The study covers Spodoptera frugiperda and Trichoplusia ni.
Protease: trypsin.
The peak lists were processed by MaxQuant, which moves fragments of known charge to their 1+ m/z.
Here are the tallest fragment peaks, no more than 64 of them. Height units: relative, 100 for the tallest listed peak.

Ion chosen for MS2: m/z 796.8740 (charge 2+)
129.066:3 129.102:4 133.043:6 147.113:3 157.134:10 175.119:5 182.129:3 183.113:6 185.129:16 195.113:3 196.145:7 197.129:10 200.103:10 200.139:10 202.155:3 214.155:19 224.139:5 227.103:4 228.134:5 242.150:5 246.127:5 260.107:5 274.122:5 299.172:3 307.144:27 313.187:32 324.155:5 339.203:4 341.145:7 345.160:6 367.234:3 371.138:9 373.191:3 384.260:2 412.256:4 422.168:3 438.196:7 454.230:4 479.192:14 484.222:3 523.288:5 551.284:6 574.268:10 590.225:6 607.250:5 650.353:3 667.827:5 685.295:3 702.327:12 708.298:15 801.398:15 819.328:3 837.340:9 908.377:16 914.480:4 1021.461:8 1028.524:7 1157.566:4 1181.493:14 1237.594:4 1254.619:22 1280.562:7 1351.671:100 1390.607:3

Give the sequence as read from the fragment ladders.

Precursor m/z 796.8740, charge 2+, neutral mass 1591.733 Da.

y series | from C-terminus | start H2O + H+ (19.018):
y1 147.113: +128.095 = K
y2 307.144: +160.031 = C(+57.02)
y3 422.168: +115.024 = D
y4 479.192: +57.024 = G
y5 607.250: +128.058 = Q
y6 708.298: +101.048 = T
y7 837.340: +129.042 = E
y8 908.377: +71.037 = A
y9 1021.461: +113.084 = L/I
y10 1181.493: +160.032 = C(+57.02)
y11 1280.562: +99.069 = V
Difference between MH+ and the last y ion: 312.18 = residues not identified by this step

With a proton (1.007) as the starting point, the b ladder from the N-terminus reads:
b2 185.129: +184.122 = a gap consistent with A + L/I
b3 313.187: +128.058 = Q
b4 412.256: +99.069 = V

The steps fix [184.122]QVC(+57.02)LAETQGDC(+57.02)K, where a mass stands for residues that they leave open. Each L may be isoleucine.

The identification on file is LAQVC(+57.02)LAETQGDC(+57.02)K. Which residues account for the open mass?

LA accounts for the 184.122 gap (calc. 184.121).
The whole peptide comes to 1591.733 Da, against 1591.733 measured.

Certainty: 0.99
Peaks accounted for: {"y1-H2O": 129.102, "imm C(cam)": 133.043, "y1": 147.113, "a2": 157.134, "b2": 185.129, "internal-AQV": 299.172, "y2": 307.144, "b3": 313.187, "internal-C(+57.02)LA": 345.160, "internal-VC(+57.02)L": 373.191, "a4": 384.260, "b4": 412.256, "y3": 422.168, "y4": 479.192, "y5-NH3": 590.225, "y5": 607.250, "y6": 708.298, "y7-H2O": 819.328, "y7": 837.340, "y8": 908.377, "y9": 1021.461, "y10": 1181.493, "y11": 1280.562, "y12-H2O": 1390.607}